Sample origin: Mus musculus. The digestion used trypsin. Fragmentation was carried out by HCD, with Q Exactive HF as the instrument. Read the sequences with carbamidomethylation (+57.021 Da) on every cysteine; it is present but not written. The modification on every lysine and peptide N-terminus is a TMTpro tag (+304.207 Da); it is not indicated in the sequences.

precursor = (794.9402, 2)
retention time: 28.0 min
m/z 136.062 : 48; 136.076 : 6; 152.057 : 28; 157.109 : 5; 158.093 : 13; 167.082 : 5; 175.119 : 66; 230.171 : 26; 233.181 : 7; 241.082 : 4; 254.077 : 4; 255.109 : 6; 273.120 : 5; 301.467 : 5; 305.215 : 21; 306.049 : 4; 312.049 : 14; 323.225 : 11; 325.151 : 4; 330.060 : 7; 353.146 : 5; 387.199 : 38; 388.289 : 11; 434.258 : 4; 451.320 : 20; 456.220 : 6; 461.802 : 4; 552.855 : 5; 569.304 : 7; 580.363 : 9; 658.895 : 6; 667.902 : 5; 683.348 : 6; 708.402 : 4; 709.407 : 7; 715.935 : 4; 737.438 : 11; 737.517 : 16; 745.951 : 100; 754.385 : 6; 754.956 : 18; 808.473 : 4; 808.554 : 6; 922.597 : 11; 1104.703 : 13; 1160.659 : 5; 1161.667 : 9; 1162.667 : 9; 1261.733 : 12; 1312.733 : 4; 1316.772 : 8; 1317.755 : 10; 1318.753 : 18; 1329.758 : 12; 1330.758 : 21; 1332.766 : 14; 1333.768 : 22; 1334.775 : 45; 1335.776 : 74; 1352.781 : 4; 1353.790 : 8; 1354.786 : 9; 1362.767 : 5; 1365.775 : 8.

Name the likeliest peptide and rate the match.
{"KANLS(ph)PDR": "99%"}

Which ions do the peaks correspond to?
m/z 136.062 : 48 [n/a]; 136.076 : 6 [n/a]; 152.057 : 28 [n/a]; 157.109 : 5 [y1-H2O]; 158.093 : 13 [y1-NH3]; 167.082 : 5 [n/a]; 175.119 : 66 [y1]; 230.171 : 26 [n/a]; 233.181 : 7 [n/a]; 241.082 : 4 [n/a]; 254.077 : 4 [n/a]; 255.109 : 6 [n/a]; 273.120 : 5 [y2-NH3]; 301.467 : 5 [n/a]; 305.215 : 21 [tag ion]; 306.049 : 4 [n/a]; 312.049 : 14 [n/a]; 323.225 : 11 [n/a]; 325.151 : 4 [n/a]; 330.060 : 7 [n/a]; 353.146 : 5 [n/a]; 387.199 : 38 [y3]; 388.289 : 11 [n/a]; 434.258 : 4 [n/a]; 451.320 : 20 [n/a]; 456.220 : 6 [y4-H3PO4]; 461.802 : 4 [n/a]; 552.855 : 5 [b5-H3PO4++]; 569.304 : 7 [y5-H3PO4]; 580.363 : 9 [n/a]; 658.895 : 6 [b7-H3PO4++]; 667.902 : 5 [n/a]; 683.348 : 6 [y6-H3PO4]; 708.402 : 4 [n/a]; 709.407 : 7 [n/a]; 715.935 : 4 [n/a]; 737.438 : 11 [n/a]; 737.517 : 16 [b1]; 745.951 : 100 [p-H3PO4++]; 754.385 : 6 [y7-H3PO4]; 754.956 : 18 [n/a]; 808.473 : 4 [n/a]; 808.554 : 6 [b2]; 922.597 : 11 [b3]; 1104.703 : 13 [b5-H3PO4]; 1160.659 : 5 [n/a]; 1161.667 : 9 [n/a]; 1162.667 : 9 [n/a]; 1261.733 : 12 [n/a]; 1312.733 : 4 [n/a]; 1316.772 : 8 [b7-H3PO4]; 1317.755 : 10 [n/a]; 1318.753 : 18 [n/a]; 1329.758 : 12 [n/a]; 1330.758 : 21 [n/a]; 1332.766 : 14 [n/a]; 1333.768 : 22 [n/a]; 1334.775 : 45 [n/a]; 1335.776 : 74 [n/a]; 1352.781 : 4 [n/a]; 1353.790 : 8 [n/a]; 1354.786 : 9 [n/a]; 1362.767 : 5 [n/a]; 1365.775 : 8 [n/a].

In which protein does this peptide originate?
Zinc finger CCCH domain-containing protein 18 (Zc3h18, Q0P678), residues 843 to 850.